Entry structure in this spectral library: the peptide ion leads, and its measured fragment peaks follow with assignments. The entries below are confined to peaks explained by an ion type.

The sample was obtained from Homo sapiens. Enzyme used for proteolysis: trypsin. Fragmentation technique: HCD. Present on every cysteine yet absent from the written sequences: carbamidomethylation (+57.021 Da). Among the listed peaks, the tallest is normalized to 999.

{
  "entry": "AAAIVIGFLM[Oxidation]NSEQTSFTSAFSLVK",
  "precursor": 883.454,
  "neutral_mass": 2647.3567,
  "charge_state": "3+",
  "data": [[115.086, 79, "a2"], [120.081, 194, "Imm-F"], [129.102, 251, "y1-H2O"], [143.081, 95, "b2"], [147.113, 188, "y1"], [214.118, 999, "b3"], [299.207, 490, "a4"], [318.181, 135, "internal IGF"], [327.202, 940, "b4"], [355.234, 217, "internal AAIV"], [398.274, 121, "a5"], [426.268, 917, "b5"], [446.297, 260, "y4"], [539.358, 188, "b6"], [593.362, 195, "y5"], [664.400, 228, "y6"], [751.432, 206, "y7"], [852.483, 851, "y8"], [999.540, 578, "y9"], [1086.574, 623, "y10"], [1187.633, 673, "y11"]]
}
Confidence: firm

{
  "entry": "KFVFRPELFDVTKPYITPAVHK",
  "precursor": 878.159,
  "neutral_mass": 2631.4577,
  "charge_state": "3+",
  "data": [[110.072, 225, "Imm-H"], [120.081, 52, "Imm-F"], [129.102, 587, "y1-H2O"], [147.113, 47, "y1"], [169.098, 32, "internal PA"], [212.139, 37, "internal TK-H2O"], [230.150, 215, "internal TK"], [233.129, 92, "internal PY-CO"], [261.124, 111, "internal PY"], [266.162, 140, "y2-H2O"], [284.172, 209, "y2"], [374.208, 63, "internal PYI"], [383.241, 37, "y3"], [405.224, 48, "internal PAVH"], [475.254, 70, "internal LFDV"], [513.294, 123, "y9++"], [551.331, 270, "y5"], [568.833, 20, "y10-NH3++"], [577.342, 58, "y10++"], [640.346, 209, "b10++"], [643.350, 51, "internal PYITPA"], [652.376, 132, "y6"], [677.400, 44, "y12++"], [678.411, 73, "b5"], [689.880, 151, "b11++"], [731.403, 50, "b12-H2O++"], [740.402, 170, "b12++"], [765.461, 97, "y7"], [795.452, 48, "b13-H2O++"], [804.450, 185, "b13++"], [835.468, 43, "y21+++"], [852.979, 51, "b14++"], [872.153, 54, "precursor-H2O+++"], [872.487, 106, "precursor-NH3+++"], [904.498, 41, "b7"], [1007.565, 100, "y9-H2O"], [1017.595, 23, "b8"], [1025.580, 999, "y9"], [1041.577, 20, "b17++"], [1153.670, 43, "y10"], [1164.656, 37, "b9"], [1175.162, 102, "b20++"], [1175.660, 199, "b20++ isotope"], [1252.691, 22, "y21++"], [1253.190, 37, "y21++ isotope"], [1254.718, 37, "y11"], [1262.663, 21, "b10-NH3"], [1279.684, 325, "b10"], [1361.732, 35, "b11-NH3"], [1378.754, 216, "b11"], [1451.806, 21, "y13-NH3"], [1461.790, 110, "b12-H2O"], [1479.796, 181, "b12"], [1607.894, 91, "b13"]]
}
Confidence: firm